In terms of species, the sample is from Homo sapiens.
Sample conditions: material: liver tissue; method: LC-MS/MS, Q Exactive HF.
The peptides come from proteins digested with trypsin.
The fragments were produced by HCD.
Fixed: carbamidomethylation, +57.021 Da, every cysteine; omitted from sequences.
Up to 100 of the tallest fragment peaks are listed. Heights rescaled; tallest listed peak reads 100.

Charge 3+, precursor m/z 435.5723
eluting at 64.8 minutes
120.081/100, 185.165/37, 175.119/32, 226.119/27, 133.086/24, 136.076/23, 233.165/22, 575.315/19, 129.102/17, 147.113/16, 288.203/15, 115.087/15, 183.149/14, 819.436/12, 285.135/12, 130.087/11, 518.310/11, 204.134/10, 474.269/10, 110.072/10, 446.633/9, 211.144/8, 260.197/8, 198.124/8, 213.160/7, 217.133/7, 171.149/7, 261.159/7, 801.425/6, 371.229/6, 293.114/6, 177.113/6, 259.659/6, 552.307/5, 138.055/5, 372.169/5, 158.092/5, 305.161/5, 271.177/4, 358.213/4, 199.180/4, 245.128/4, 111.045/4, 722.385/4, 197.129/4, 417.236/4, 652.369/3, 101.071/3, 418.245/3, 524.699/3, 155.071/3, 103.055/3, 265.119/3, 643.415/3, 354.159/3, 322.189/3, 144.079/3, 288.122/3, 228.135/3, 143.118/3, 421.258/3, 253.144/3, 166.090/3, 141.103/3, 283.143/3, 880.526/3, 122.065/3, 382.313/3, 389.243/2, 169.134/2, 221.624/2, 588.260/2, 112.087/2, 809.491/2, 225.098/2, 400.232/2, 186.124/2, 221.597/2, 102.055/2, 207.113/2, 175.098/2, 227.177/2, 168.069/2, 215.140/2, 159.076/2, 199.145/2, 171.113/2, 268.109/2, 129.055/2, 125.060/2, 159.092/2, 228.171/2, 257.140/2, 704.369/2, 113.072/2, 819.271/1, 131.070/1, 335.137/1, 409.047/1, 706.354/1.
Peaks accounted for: y1 +R 175.119 | y2 +I 288.203 | y4 +GE 474.269 | y5 +T 575.315 | y6 +F 722.385 | y7 +P 819.436 | b2 +FL 261.159 | b3 +P 358.213 | y1-NH3 158.092 | y2-NH3 271.177 | y6-H2O 704.369 | y7-H2O 801.425 | a2 233.165 | internal-TGE 288.122 | imm Q 101.071 | imm E 102.055 | imm R-NH3 112.087 | imm F 120.081
Likeliest peptide: FLPQPFTGEIR
Probability: 0.99
Close rivals: -
Monoisotopic mass: 1303.6925 Da; Precursor mass error: +2.0 ppm; Matched intensity: 36%; Cleavages seen: 8 of 10; Protein match: N-acylethanolamine-hydrolyzing acid amidase (NAAA, Q02083); Location: 90-100; Protein's organism: Homo sapiens; Precursor neutral mass: 1303.695 Da; Residues whose order the peaks leave open: F1-L2, G8-E9